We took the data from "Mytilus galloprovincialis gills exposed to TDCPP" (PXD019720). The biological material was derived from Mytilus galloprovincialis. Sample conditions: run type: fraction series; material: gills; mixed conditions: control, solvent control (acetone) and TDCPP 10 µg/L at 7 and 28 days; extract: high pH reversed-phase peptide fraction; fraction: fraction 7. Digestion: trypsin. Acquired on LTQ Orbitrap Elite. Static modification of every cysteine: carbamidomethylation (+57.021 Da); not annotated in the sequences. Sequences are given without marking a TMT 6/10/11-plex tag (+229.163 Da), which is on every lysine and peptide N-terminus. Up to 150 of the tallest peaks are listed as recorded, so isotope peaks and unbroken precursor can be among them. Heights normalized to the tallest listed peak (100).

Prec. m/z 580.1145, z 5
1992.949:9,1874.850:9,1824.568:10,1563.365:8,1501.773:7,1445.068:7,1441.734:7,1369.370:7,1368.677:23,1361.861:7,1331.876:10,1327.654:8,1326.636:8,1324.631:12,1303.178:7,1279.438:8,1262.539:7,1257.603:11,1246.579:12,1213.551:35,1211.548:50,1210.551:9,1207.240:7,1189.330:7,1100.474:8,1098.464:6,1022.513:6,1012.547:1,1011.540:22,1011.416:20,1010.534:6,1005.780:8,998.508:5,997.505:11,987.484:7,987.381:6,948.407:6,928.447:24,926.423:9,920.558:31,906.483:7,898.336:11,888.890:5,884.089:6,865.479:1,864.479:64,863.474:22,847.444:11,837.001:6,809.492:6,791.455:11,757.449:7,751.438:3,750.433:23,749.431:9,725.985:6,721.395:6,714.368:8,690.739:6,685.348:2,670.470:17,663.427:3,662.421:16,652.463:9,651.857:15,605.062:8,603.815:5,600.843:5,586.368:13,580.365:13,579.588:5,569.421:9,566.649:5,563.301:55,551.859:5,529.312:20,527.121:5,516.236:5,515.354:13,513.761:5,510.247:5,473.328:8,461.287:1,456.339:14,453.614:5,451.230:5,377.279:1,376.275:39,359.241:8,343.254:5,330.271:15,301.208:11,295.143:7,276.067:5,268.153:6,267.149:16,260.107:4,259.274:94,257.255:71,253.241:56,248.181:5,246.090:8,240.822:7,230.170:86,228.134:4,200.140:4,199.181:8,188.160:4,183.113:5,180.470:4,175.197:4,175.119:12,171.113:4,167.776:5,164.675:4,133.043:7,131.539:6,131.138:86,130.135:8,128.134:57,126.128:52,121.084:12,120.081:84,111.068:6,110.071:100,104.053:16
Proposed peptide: AFDKHMNLILGDCDEFRK - 90%
Formula: C120[13C]12H209N30[15N]3O35S2 | Error: +0.6 ppm | Share of listed intensity explained: 40% | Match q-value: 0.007 | Protein: Sm protein B (MGAL_10B064385, A0A8B6BQ12) | Protein positions: 35-52 | Protein's organism: Mytilus galloprovincialis
Ion assignments:
104.053	imm. M
110.071	imm. H
120.081	imm. F
121.084	imm. F 13C
126.128	tag reporter
128.134	tag reporter
130.135	tag reporter
131.138	tag reporter
133.043	imm. C(cam)
230.170	intact tag
301.208	b1
376.275	y1
377.279	y1 13C
515.354	y2-NH3
529.312	b5++
563.301	b3
651.857	b7++
662.421	y3-NH3
663.427	y3-NH3 13C
791.455	y4-NH3
906.483	y5-NH3
920.558	b4
1368.677	y9